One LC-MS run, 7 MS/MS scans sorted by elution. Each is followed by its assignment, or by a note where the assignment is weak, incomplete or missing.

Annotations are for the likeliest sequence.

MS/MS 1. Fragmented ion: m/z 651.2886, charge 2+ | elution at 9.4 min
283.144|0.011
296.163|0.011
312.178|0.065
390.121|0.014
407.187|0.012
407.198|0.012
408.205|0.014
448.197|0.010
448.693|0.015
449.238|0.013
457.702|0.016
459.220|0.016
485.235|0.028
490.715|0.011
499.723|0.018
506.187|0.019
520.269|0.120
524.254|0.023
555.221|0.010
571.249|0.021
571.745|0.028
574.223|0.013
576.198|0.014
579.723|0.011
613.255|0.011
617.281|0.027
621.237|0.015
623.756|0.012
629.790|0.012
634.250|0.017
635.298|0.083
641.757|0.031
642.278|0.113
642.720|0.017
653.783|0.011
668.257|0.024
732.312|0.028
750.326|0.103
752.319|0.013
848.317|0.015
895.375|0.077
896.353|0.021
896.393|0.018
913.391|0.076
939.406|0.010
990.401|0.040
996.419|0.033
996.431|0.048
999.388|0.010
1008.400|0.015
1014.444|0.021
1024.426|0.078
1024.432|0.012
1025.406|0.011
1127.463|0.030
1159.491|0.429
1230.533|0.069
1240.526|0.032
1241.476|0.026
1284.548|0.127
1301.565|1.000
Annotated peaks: nothing assigned
Best candidate: unknown

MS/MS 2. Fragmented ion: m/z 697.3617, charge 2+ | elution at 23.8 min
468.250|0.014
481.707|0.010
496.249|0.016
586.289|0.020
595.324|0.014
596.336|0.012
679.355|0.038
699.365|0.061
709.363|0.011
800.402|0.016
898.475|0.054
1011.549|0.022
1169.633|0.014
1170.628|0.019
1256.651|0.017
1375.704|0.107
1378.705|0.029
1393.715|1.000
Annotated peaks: 586.289 is y6, 898.475 is y9 +VNV, 1011.549 is y10 +L, 1169.633 is y12 +SA, 1256.651 is y13 +S, 496.249 is b5, 595.324 is b6 +V, 709.363 is b7 +N, 1393.715 is precursor, 1170.628 is y12 isotope
Best candidate: HSSALVNVN[-17.0265]GSIGR
Estimated probability: 35%
Also possible: none

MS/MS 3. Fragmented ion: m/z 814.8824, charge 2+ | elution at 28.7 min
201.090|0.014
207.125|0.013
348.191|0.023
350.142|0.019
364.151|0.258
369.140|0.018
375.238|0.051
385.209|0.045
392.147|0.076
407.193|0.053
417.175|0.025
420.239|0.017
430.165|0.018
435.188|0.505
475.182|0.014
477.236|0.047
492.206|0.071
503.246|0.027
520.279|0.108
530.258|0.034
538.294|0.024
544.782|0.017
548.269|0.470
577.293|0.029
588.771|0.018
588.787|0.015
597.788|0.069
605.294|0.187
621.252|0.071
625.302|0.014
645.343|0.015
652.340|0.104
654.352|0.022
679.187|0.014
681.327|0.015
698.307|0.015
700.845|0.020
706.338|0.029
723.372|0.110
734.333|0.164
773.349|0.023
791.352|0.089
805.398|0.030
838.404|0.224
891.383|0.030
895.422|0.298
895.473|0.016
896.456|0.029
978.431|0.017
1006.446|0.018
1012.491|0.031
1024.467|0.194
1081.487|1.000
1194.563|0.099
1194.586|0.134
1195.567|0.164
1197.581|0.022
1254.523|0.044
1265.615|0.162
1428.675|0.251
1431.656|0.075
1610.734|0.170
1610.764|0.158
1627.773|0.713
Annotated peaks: 375.238 is y3 +SIR, 538.294 is y4 +Y, 652.340 is y5 +N, 723.372 is y6 +A, 838.404 is y7 +N[+0.9840], 895.422 is y8 +G, 1024.467 is y9 +E, 1081.487 is y10 +G, 1194.586 is y11 +I, 597.788 is y11²⁺, 1265.615 is y12 +A, 1428.675 is y13 +Y, 201.090 is b2 +AE, 364.151 is b3 +Y, 435.188 is b4 +A, 548.269 is b5 +I, 605.294 is b6 +G, 734.333 is b7 +E, 791.352 is b8 +G, 1254.523 is b12, 520.279 is y4-H2O, 706.338 is y6-NH3, 1006.446 is y9-H2O, 588.787 is y11-H2O²⁺, 417.175 is b4-H2O, 530.258 is b5-H2O, 773.349 is b8-H2O, 407.193 is a4, 577.293 is a6, 348.191 is int(YAI), 477.236 is int(EYAI)
Best candidate: AEYAIGEGN[+0.9840]ANYSIR
Estimated probability: 99%
Also possible: none
PTMs: deamidation on N9 | Error: +1.5 ppm | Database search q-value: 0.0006

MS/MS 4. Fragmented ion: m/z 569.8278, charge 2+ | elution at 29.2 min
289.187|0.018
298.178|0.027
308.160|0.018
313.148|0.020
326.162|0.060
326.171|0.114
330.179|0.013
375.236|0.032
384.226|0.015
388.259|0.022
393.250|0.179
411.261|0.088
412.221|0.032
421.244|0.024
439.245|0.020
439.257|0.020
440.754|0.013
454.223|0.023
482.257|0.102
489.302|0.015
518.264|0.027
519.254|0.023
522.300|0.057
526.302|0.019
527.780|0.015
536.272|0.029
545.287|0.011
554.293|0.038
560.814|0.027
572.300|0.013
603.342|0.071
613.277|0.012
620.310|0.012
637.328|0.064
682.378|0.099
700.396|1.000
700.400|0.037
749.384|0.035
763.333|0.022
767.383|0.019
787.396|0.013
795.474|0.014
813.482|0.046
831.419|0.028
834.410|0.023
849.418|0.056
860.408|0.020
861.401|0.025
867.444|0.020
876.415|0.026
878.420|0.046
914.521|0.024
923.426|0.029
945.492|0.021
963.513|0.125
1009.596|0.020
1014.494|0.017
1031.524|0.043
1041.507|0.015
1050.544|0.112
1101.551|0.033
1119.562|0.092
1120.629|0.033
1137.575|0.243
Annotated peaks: 289.187 is y3 +AAK, 388.259 is y4 +V, 489.302 is y5 +T, 603.342 is y6 +N, 700.400 is y7 +P, 813.482 is y8 +L, 914.521 is y9 +T, 326.171 is b3 +E[-18.0106]LT, 439.257 is b4 +L, 682.378 is y7-H2O, 795.474 is y8-H2O, 1009.596 is y10-H2O, 308.160 is b3-H2O, 421.244 is b4-H2O, 298.178 is a3, 411.261 is a4, 560.814 is precursor-H2O²⁺
Best candidate: E[-18.0106]LTLPNTVAAK
Estimated probability: 45%
Also possible: ELT[-18.0106]LPNTVAAK (prob. 40%)
These differ only in where the modification sits.

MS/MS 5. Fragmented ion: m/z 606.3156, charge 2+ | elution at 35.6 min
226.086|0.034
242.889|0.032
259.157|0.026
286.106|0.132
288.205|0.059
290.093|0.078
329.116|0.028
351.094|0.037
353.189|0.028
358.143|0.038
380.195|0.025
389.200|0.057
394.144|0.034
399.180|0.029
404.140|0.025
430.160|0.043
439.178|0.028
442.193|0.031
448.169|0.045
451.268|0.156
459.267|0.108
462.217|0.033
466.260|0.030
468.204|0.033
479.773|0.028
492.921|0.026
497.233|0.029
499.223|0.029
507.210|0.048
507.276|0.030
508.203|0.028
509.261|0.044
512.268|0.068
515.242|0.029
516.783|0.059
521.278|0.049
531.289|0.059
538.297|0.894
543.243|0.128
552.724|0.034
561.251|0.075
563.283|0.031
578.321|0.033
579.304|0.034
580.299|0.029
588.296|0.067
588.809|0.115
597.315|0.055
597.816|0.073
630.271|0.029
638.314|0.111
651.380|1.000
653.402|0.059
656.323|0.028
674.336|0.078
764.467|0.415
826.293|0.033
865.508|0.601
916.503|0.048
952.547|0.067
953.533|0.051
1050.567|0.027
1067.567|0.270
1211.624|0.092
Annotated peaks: 288.205 is y2 +IR, 451.268 is y3 +Y, 538.297 is y4 +S, 651.380 is y5 +I, 764.467 is y6 +L, 865.508 is y7 +T, 952.547 is y8 +S, 1067.567 is y9 +N[+0.9840], 448.169 is b5, 561.251 is b6 +L, 674.336 is b7 +I, 521.278 is y4-NH3, 430.160 is b5-H2O, 543.243 is b6-H2O, 656.323 is b7-H2O, 597.315 is precursor-H2O²⁺, 1211.624 is precursor, 597.816 is precursor-H2O²⁺ isotope
Best candidate: GSN[+0.9840]STLISYIR
Estimated probability: 98%
Also possible: none
PTMs: deamidation on N3 | Error: -2.2 ppm | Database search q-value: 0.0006

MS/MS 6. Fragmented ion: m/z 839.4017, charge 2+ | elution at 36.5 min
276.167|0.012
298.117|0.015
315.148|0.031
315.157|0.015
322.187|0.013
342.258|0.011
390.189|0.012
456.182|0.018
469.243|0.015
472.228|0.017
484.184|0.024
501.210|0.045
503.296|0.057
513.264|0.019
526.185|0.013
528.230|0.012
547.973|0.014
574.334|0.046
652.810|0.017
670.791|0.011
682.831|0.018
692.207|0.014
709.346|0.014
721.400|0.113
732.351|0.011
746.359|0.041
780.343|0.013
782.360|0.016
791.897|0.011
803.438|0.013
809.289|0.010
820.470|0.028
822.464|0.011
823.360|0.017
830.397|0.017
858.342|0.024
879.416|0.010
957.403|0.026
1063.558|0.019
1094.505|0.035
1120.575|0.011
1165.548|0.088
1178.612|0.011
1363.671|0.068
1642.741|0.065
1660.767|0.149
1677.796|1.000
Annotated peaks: 276.167 is y2 +TR, 503.296 is y4 +NL, 574.334 is y5 +A, 721.400 is y6 +F, 820.470 is y7 +V, 1063.558 is y9 +DQ, 1120.575 is y10 +G, 1363.671 is y13 +GEG, 746.359 is y14²⁺ +Q, 315.148 is b2 +WQ, 501.210 is b4 +GE, 858.342 is b8, 957.403 is b9 +V, 803.438 is y7-NH3, 298.117 is b2-NH3, 484.184 is b4-NH3, 830.397 is precursor-H2O²⁺, 1677.796 is precursor
Best candidate: WQGEGGDQVFANLTR
Estimated probability: 99%
Also possible: none
PTMs: none | Error: -1.1 ppm | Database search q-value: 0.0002

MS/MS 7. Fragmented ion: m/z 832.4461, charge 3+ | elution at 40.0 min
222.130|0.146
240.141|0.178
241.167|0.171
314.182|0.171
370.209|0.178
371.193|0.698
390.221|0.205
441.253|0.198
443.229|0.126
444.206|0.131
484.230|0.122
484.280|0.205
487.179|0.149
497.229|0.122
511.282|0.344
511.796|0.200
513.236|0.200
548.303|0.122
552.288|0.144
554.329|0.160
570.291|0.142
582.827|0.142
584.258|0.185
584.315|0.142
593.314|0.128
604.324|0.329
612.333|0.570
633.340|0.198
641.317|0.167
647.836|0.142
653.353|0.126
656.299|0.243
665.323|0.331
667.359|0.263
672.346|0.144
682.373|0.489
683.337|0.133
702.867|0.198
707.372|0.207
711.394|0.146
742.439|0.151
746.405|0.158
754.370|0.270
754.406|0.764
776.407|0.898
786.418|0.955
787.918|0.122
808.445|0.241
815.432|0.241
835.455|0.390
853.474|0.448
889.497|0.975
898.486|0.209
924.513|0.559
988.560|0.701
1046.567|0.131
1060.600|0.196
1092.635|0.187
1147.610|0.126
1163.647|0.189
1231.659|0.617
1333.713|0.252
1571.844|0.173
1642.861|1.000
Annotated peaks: 604.324 is y6, 776.407 is y8 +AT, 889.497 is y9 +L, 988.560 is y10 +V, 1231.659 is y13 +N[+0.9840]GA, 1571.844 is y17, 786.418 is y17²⁺, 1642.861 is y18 +A, 371.193 is b3 +LEQ, 484.280 is b4 +L, 612.333 is b5 +Q, 754.406 is b7 +AA, 853.474 is b8 +V, 924.513 is b9 +A, 1163.647 is b12 +PAA, 898.486 is y20-NH3²⁺, 835.455 is b8-H2O, 370.209 is int(QLQ)
Best candidate: LEQLQAAVAPAATN[+0.9840]GAVLATGETLGK
Estimated probability: 80%
Also possible: none

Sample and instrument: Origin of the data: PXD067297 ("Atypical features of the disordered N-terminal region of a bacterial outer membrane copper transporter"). Sample organism: Caulobacter vibrioides NA1000. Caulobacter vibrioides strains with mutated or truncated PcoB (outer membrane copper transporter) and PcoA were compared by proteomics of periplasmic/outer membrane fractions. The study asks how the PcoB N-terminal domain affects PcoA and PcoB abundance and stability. Sample conditions: strain: NA1000; medium: PYE. The protein sample was treated with trypsin for digestion. Which instrument? timsTOF Pro.